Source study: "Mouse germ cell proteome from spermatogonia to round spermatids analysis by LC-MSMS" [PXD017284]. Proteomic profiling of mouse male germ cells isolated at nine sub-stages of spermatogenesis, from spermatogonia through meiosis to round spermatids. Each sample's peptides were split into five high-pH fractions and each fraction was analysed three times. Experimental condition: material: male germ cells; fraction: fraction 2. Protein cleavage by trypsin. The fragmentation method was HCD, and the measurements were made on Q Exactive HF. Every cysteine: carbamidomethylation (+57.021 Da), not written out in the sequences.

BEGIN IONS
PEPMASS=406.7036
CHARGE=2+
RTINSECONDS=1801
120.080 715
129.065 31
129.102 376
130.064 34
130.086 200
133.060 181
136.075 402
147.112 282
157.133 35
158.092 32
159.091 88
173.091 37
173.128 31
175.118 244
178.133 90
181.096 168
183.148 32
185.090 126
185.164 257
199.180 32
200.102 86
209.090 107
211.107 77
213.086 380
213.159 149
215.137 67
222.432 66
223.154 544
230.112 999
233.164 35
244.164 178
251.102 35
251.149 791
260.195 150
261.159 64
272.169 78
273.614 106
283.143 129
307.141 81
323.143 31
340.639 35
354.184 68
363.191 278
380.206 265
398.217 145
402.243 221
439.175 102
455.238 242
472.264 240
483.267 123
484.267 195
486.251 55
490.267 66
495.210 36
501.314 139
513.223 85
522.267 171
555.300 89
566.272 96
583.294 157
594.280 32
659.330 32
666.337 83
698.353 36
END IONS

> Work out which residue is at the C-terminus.
N, asparagine.

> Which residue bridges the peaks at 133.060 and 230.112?
The gap is 97.052, which matches proline (P), residue mass 97.053.

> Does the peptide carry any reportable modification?
No reportable modification.

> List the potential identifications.
HLFGQPN
Conf.: fairly confident

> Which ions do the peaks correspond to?
* 230.112 = y2
* 251.149 = b2
* 120.080 = imm F
* 223.154 = a2
* 213.086 = y2-NH3
* 380.206 = b3-H2O
* 455.238 = b4
* 133.060 = y1
* 583.294 = b5
* 398.217 = b3
* 283.143 = b5-H2O(2+)
* 566.272 = b5-NH3
* 555.300 = a5
* 261.159 = internal LF
* 233.164 = internal LF-CO

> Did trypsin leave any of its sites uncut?
No site was missed.

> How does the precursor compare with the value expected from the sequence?
Calculated m/z: 406.7061; error: -6.2 ppm.

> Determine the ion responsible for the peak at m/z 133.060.
m/z 133.060 is due to y1, that is, the last residue (N), charge 1+.